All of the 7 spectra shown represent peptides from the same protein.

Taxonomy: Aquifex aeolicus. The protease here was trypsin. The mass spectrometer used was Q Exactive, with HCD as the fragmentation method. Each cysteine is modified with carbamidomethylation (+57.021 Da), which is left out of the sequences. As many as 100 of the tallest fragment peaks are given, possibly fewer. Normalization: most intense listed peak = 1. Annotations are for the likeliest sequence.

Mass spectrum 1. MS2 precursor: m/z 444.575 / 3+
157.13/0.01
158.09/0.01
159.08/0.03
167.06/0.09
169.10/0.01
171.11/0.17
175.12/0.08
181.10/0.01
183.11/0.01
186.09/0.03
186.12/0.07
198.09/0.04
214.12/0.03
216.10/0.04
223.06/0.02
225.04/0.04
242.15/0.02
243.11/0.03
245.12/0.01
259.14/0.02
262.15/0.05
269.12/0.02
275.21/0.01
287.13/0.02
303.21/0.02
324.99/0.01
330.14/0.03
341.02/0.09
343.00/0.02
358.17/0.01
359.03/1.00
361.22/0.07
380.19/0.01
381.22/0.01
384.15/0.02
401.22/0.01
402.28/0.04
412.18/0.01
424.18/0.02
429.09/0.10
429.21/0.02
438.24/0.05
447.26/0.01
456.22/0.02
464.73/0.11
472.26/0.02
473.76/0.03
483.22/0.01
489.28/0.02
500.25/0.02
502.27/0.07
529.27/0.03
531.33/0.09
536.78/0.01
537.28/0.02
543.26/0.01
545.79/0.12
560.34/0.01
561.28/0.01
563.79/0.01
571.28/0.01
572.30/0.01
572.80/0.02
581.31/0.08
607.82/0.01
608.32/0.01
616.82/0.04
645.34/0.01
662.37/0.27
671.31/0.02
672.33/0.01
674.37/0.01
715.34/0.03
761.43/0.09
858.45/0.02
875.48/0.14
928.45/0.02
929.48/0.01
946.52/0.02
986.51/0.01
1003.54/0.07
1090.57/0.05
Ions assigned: 175.12 = y(1) | 303.21 = y(2) | 402.28 = y(3) | 531.33 = y(4) | 662.37 = y(5) | 761.43 = y(6) | 381.22 = y(6) 2+ | 875.48 = y(7) | 438.24 = y(7) 2+ | 946.52 = y(8) | 473.76 = y(8) 2+ | 1003.54 = y(9) | 502.27 = y(9) 2+ | 1090.57 = y(10) | 545.79 = y(10) 2+ | 581.31 = y(11) 2+ | 616.82 = y(12) 2+ | 171.11 = b(2) | 242.15 = b(3) | 571.28 = b(7) | 158.09 = y(1)-NH3 | 645.34 = y(5)-NH3 | 858.45 = y(7)-NH3 | 986.51 = y(9)-NH3 | 536.78 = y(10)-H2O 2+ | 537.28 = y(10)-NH3 2+ | 572.30 = y(11)-H2O 2+ | 572.80 = y(11)-NH3 2+ | 607.82 = y(12)-H2O 2+ | 159.08 = int AS | 186.09 = int AN | 186.12 = int NV-CO | 198.09 = int ASG-H2O | 214.12 = int NV | 216.10 = int ASG | 243.11 = int GAN | 287.13 = int AASG | 330.14 = int SGAN | 608.32 = y(12)-H2O 2+ M+1
Candidates, best first:
#1 VAASGANVMEVKR (prob. 0.99)

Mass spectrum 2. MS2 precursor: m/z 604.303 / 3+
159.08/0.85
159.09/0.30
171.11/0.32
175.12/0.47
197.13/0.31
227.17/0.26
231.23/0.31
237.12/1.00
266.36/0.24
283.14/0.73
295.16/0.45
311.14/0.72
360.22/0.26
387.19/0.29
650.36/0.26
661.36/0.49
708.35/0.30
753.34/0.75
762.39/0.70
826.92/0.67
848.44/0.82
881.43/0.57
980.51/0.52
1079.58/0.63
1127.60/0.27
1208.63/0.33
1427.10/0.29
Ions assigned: 175.12 = y(1) | 283.14 = y(4) 2+ | 753.34 = y(6) | 881.43 = y(7) | 980.51 = y(8) | 1079.58 = y(9) | 1208.63 = y(10) | 661.36 = y(11) 2+ | 762.39 = y(13) 2+ | 826.92 = y(14) 2+ | 159.08 = b(2)
Candidates, best first:
#1 SAETTLEVVKGMQFDR (prob. 0.99)

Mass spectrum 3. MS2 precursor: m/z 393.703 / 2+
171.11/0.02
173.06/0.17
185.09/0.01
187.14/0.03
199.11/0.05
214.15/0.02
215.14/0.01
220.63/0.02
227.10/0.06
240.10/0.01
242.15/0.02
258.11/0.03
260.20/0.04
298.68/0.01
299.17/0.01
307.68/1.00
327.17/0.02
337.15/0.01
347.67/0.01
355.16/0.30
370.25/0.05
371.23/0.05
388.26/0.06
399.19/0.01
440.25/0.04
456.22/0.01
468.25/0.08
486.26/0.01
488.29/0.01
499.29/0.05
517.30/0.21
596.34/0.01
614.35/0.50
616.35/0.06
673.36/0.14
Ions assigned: 260.20 = y(2) | 388.26 = y(3) | 517.30 = y(4) | 614.35 = y(5) | 307.68 = y(5) 2+ | 173.06 = b(2) | 370.25 = y(3)-H2O | 371.23 = y(3)-NH3 | 499.29 = y(4)-H2O | 596.34 = y(5)-H2O | 298.68 = y(5)-H2O 2+ | 199.11 = int PE-CO | 214.15 = int QI-CO | 227.10 = int PE | 240.10 = int EQ-H2O | 242.15 = int QI | 258.11 = int EQ | 337.15 = int PEQ-H2O | 355.16 = int PEQ | 468.25 = int PEQI
Candidates, best first:
#1 GDPEQIK (prob. 0.99)

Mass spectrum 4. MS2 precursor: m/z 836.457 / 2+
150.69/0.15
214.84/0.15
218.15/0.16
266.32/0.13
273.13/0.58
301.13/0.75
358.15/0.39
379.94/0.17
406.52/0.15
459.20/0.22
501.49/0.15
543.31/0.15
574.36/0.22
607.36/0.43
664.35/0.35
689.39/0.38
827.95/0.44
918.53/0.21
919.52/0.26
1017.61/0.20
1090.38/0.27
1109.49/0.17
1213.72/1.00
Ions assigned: 218.15 = y(2) | 574.36 = y(6) | 689.39 = y(7) | 918.53 = y(9) | 1213.72 = y(12) | 607.36 = y(12) 2+ | 301.13 = b(2) | 358.15 = b(3) | 459.20 = b(4) | 273.13 = a(2) | 827.95 = p-NH3 2+
Candidates, best first:
#1 NWGTPVVTKDGVTVAK (prob. 0.99)

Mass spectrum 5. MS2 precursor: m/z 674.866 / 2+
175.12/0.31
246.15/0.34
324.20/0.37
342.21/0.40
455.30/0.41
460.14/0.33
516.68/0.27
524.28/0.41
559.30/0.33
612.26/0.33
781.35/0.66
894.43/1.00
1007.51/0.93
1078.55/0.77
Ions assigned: 175.12 = y(1) | 246.15 = y(2) | 781.35 = y(6) | 894.43 = y(7) | 1007.51 = y(8) | 1078.55 = y(9) | 342.21 = b(4) | 455.30 = b(5) | 324.20 = b(4)-H2O
Candidates, best first:
#1 AAKAIIYNEEAR (prob. 0.99)

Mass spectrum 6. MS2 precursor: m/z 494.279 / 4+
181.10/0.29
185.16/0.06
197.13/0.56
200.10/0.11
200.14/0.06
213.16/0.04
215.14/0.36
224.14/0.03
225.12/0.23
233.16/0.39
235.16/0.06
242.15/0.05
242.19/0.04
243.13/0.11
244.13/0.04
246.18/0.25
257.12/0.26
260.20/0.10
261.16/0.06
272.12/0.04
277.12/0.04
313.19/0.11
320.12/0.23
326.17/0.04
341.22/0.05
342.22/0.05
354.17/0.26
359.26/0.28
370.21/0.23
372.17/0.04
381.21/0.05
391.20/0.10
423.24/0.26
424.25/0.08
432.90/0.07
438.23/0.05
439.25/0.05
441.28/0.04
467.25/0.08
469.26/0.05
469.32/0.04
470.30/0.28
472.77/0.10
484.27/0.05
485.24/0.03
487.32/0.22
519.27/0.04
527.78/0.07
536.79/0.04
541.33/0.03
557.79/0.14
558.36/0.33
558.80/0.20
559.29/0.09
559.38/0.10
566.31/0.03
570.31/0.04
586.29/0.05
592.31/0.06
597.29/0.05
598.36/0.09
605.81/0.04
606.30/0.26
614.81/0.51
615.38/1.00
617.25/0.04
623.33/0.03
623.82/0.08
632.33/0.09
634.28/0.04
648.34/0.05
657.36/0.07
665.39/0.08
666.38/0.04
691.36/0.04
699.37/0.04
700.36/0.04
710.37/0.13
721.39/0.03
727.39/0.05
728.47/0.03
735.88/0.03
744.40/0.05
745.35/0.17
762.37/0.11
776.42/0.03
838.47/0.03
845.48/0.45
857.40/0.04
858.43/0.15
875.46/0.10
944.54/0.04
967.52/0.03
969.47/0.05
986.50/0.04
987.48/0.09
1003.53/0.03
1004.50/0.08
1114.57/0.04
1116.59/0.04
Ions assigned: 246.18 = y(2) | 359.26 = y(3) | 487.32 = y(4) | 558.36 = y(5) | 615.38 = y(6) | 728.47 = y(7) | 243.13 = b(2) | 372.17 = b(3) | 623.82 = b(10) 2+ | 744.40 = b(13) 2+ | 469.32 = y(4)-H2O | 470.30 = y(4)-NH3 | 541.33 = y(5)-NH3 | 598.36 = y(6)-NH3 | 225.12 = b(2)-H2O | 354.17 = b(3)-H2O | 467.25 = b(4)-H2O | 710.37 = b(6)-H2O | 838.47 = b(7)-H2O | 1114.57 = b(9)-H2O | 557.79 = b(9)-H2O 2+ | 614.81 = b(10)-H2O 2+ | 700.36 = b(12)-NH3 2+ | 735.88 = b(13)-NH3 2+ | 215.14 = a(2) | 185.16 = int LV-CO | 200.10 = int AQ | 213.16 = int LV | 242.15 = int QL | 242.19 = int LK | 244.13 = int KD | 257.12 = int GAQ | 277.12 = int FE | 313.19 = int AQL | 341.22 = int QLV | 370.21 = int IGAQ
Candidates, best first:
#1 EIELKDKFENIGAQLVK (prob. 0.99)

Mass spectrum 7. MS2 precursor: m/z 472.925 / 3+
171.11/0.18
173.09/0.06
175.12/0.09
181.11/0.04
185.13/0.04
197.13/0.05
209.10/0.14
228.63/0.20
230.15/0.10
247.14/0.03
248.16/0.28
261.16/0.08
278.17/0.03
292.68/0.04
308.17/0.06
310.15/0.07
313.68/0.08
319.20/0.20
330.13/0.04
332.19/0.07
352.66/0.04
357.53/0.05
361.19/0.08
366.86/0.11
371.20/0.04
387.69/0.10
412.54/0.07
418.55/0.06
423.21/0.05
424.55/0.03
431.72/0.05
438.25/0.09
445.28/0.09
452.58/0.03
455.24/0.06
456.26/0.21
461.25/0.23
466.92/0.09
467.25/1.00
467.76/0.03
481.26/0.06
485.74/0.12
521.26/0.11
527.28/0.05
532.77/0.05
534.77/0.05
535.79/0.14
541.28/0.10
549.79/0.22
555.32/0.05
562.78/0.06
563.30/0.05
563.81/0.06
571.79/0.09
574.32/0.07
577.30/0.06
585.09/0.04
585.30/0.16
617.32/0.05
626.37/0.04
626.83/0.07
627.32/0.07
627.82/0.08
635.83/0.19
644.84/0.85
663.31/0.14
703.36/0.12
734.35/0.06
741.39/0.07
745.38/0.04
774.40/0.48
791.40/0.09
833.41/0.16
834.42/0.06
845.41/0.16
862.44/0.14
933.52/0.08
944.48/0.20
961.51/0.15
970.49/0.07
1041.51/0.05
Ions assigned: 248.16 = y(2) | 319.20 = y(3) | 456.26 = y(4) | 228.63 = y(4) 2+ | 555.32 = y(5) | 278.17 = y(5) 2+ | 626.37 = y(6) | 313.68 = y(6) 2+ | 741.39 = y(7) | 371.20 = y(7) 2+ | 644.84 = y(11) 2+ | 791.40 = b(6) | 862.44 = b(7) | 431.72 = b(7) 2+ | 961.51 = b(8) | 481.26 = b(8) 2+ | 549.79 = b(9) 2+ | 585.30 = b(10) 2+ | 635.83 = b(11) 2+ | 230.15 = y(2)-H2O | 438.25 = y(4)-H2O | 387.69 = b(6)-NH3 2+ | 845.41 = b(7)-NH3 | 423.21 = b(7)-NH3 2+ | 944.48 = b(8)-NH3 | 541.28 = b(9)-NH3 2+ | 626.83 = b(11)-H2O 2+ | 627.32 = b(11)-NH3 2+ | 933.52 = a(8) | 466.92 = p-H2O 3+ | 467.25 = p-NH3 3+ | 173.09 = int AT | 181.11 = int HA-CO | 209.10 = int HA | 308.17 = int AVH | 310.15 = int HAT | 627.82 = b(11)-NH3 2+ M+1
Candidates, best first:
#1 KYRVEDAVHATK (prob. 0.99)
Probable co-eluting peptide: AVAEEIANK [z=2] - 171.11 = b(2) | 261.16 = y(2) | 332.19 = y(3) | 445.28 = y(4) | 574.32 = y(5) | 703.36 = y(6) | 774.40 = y(7)

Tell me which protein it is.
Chaperonin GroEL (groEL, O67943).

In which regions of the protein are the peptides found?
AAKAIIYNEEAR (2-13), NWGTPVVTKDGVTVAK (43-58), EIELKDKFENIGAQLVK (59-75), VAASGANVMEVKR (106-118), SAETTLEVVKGMQFDR (182-197), GDPEQIK (337-343), KYRVEDAVHATK (393-404).

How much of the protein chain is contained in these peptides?
The coverage comes to 93 of 545 residues, or 17%.